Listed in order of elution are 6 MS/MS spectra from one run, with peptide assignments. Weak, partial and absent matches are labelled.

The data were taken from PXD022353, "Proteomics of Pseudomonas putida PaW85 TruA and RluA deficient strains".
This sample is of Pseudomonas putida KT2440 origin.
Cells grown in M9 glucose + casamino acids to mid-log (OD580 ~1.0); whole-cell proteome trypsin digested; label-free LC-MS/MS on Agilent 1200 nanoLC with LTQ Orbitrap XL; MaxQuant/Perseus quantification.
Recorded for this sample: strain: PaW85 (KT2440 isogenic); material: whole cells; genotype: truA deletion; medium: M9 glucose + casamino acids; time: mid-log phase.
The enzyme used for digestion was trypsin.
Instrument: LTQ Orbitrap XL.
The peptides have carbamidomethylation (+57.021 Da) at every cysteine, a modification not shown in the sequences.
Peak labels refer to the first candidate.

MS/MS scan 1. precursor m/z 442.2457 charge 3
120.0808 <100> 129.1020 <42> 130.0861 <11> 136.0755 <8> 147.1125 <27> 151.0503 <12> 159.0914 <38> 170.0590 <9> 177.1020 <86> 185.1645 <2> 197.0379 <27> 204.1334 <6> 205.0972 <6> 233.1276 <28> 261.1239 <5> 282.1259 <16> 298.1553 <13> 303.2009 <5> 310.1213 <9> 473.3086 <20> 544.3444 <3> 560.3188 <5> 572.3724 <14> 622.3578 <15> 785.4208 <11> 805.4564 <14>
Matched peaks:
147.1125,y1 +K
544.3444,y5
805.4564,y7 +NF
560.3188,y9^2+ +WK
205.0972,b2 +GF
129.1020,y1-H2O
130.0861,y1-NH3
177.1020,a2
120.0808,Imm-F
159.0914,Imm-W
Sequence: GFWKNFGQVLK selected as M+1
Confidence in the match: 0.85
Alternative assignments: n/a
Explained intensity: 62% | Bonds covered: 4 of 10 | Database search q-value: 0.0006 | Neutral mass: 1323.715 Da (M+1 peak)

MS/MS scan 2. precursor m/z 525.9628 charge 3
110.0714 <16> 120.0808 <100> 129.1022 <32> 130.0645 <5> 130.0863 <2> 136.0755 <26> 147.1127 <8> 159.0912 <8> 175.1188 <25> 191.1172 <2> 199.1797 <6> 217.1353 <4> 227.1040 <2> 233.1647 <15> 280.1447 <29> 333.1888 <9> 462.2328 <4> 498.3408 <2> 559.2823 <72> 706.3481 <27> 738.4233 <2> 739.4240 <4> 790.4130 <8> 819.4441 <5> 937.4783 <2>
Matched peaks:
175.1188,y1 +R
333.1888,y3 +GT
462.2328,y4 +E
559.2823,y5 +P
280.1447,y5^2+
706.3481,y6 +F
819.4441,y7 +I
120.0808,b2-H2O^2+
738.4233,b6-H2O
739.4240,b6-NH3
227.1040,internal PE
159.0912,Imm-W
Sequence: QKTWVLIFPEGTR selected as M+1
Confidence in the match: 0.99
Alternative assignments: n/a
Explained intensity: 69% | Bonds covered: 6 of 12 | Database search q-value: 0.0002 | Neutral mass: 1574.867 Da (M+1 peak)

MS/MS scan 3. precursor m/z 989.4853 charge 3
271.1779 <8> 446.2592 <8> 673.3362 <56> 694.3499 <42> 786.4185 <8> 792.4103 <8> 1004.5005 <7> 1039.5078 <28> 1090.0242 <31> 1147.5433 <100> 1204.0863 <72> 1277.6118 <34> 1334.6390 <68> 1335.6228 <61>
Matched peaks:
694.3499,y12^2+
792.4103,y14^2+ +PV
1039.5078,y18^2+
1090.0242,y19^2+ +T
1147.5433,y20^2+ +D
1204.0863,y21^2+ +I
1277.6118,y22^2+ +F
1334.6390,y23^2+ +N
Sequence: AGGINFIDTAEMYPVPPRPETYAATER
Confidence in the match: 0.85
Alternative assignments: AAGVNFIDTAEMYPVPPRPETYAATER (prob. 0.05)
Different peptides fit this precursor.
Explained intensity: 72% | Bonds covered: 8 of 26 | Neutral mass: 2965.434 Da

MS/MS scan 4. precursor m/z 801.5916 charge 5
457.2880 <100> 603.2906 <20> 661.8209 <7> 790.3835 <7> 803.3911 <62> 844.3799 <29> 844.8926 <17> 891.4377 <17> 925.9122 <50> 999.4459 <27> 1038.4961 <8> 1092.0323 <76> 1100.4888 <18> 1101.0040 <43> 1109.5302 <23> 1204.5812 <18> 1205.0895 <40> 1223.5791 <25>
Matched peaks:
457.2880,y4
1205.0895,y21^2+
790.3835,b7
891.4377,b8 +T
1038.4961,b9 +F
1109.5302,b10 +A
1223.5791,b11 +N
661.8209,b12^2+ +V
603.2906,b11-H2O^2+
Sequence: RLGNEGYTFANVNGVPQPNDEDHTVDIMFVVDPGKR selected as M+3
Confidence in the match: 0.45
Alternative assignments: RLGNEGYTFANVN(+0.98)GVPQPNDEDHTVDIMFVVDPGKR selected as M+2 (prob. 0.10)
A deamidated peptide is hard to tell from a heavier isotope of the unmodified one.
Neutral mass: 4002.922 Da (M+3 peak)

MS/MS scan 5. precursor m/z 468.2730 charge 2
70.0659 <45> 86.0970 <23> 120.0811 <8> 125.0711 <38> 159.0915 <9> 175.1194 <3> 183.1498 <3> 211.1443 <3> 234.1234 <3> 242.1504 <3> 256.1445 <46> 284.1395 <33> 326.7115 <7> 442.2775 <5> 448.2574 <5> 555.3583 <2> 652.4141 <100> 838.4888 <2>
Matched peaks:
175.1194,y1 +R
442.2775,y4 +IGP
555.3583,y5 +L
652.4141,y6 +P
326.7115,y6^2+
838.4888,y7 +W
284.1395,b2 +PW
256.1445,a2
183.1498,internal PL-CO
211.1443,internal PL
70.0659,Imm-P
86.0970,Imm-L/I
159.0915,Imm-W
Sequence: PWPLIGPR
Confidence in the match: 0.90
Alternative assignments: n/a
Explained intensity: 83% | Bonds covered: 5 of 7 | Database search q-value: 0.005 | Neutral mass: 934.531 Da

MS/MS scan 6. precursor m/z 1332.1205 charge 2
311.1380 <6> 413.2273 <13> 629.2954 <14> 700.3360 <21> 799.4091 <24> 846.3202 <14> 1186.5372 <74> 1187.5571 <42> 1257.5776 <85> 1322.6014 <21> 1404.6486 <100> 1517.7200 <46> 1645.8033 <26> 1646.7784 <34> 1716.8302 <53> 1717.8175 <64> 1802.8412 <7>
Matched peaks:
413.2273,y3 +TRH
629.2954,y5 +SE
700.3360,y6 +A
799.4091,y7 +V
1186.5372,y12
1517.7200,y15 +LFA
1645.8033,y16 +Q
1716.8302,y17 +A
311.1380,b2 +YF
846.3202,b7
1257.5776,b11
1404.6486,b12 +F
1646.7784,b16
1322.6014,parent-NH3^2+
Sequence: YFFDASDVAQLFAGGGTDVASETRH selected as M+2
Confidence in the match: 0.98
Alternative assignments: n/a
Explained intensity: 82% | Bonds covered: 13 of 24 | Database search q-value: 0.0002 | Neutral mass: 2662.226 Da (M+2 peak)